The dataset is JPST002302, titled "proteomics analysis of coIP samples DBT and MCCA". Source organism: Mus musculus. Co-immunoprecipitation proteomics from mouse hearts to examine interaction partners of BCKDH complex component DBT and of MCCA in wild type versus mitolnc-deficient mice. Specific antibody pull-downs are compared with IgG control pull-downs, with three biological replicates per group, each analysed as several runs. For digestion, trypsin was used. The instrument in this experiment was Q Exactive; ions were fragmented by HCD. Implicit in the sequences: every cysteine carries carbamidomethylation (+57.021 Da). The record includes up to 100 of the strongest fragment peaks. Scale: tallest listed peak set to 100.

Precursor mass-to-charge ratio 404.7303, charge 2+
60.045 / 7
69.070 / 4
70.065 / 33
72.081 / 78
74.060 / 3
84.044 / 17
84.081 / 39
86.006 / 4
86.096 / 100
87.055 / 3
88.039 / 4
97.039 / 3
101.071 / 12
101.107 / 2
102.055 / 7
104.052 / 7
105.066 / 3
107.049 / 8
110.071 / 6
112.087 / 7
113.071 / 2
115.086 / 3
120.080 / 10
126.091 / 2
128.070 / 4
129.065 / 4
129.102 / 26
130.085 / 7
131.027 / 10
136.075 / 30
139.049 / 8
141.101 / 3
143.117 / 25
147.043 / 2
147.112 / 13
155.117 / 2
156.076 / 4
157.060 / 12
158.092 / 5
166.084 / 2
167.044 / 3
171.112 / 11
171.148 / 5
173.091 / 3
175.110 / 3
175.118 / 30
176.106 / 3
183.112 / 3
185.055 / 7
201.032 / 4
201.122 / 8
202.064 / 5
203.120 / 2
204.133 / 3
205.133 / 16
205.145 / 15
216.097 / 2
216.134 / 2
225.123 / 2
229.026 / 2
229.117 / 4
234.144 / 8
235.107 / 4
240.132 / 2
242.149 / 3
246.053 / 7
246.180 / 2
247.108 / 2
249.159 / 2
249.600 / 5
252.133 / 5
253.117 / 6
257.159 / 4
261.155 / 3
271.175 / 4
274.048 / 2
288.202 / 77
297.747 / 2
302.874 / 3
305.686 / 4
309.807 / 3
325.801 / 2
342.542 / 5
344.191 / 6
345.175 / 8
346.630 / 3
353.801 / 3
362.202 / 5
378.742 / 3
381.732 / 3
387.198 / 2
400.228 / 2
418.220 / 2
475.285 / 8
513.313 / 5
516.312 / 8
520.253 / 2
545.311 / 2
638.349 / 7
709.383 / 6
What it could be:
- VAYLQSK 0.99
Molecular formula: C37H61N9O11
Share of listed intensity explained: 47%
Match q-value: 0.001
Protein's organism: Mus musculus
Identified fragments:
Imm-S: 60.045
Imm-V: 72.081
Imm-Q-NH3: 84.044
Imm-K-NH3: 84.081
Imm-L/I: 86.096
Imm-Q: 101.071
Imm-K: 101.107
y1-H2O: 129.102
y1-NH3: 130.085
Imm-Y: 136.075
a2: 143.117
y1: 147.112
b2: 171.112
y2-H2O: 216.134
y2: 234.144
y3-H2O: 344.191
y3-NH3: 345.175
y3: 362.202
y4: 475.285
y5: 638.349
y6: 709.383